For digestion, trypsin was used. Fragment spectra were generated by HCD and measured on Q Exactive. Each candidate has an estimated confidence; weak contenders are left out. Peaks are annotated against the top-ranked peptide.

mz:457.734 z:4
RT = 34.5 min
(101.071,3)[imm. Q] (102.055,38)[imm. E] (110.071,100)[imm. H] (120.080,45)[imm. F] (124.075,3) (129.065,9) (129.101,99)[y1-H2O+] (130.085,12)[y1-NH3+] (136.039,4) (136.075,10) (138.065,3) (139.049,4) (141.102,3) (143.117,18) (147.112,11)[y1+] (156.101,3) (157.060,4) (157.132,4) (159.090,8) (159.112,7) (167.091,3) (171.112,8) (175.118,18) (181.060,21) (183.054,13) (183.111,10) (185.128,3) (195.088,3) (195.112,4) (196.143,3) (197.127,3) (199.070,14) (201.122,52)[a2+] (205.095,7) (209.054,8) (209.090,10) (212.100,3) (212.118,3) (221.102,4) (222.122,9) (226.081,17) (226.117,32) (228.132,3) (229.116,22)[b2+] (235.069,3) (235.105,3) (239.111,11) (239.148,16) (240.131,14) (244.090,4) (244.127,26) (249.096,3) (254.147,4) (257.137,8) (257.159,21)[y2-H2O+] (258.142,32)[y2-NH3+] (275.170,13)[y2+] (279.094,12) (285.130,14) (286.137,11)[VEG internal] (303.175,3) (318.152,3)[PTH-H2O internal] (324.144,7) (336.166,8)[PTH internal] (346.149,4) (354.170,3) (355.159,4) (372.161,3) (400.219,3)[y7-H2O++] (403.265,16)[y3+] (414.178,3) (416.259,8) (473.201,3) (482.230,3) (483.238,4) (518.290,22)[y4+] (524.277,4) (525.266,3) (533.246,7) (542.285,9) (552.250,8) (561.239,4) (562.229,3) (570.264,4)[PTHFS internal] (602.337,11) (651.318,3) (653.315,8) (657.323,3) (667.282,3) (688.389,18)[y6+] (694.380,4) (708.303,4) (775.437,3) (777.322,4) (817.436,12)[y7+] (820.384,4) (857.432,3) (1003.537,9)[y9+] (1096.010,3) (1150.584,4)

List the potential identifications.
VENPTHFSVEGIDKQK
Match probability: 0.99

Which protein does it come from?
Large ribosomal subunit protein uL6 (rplF, P46786), residues 126 to 141.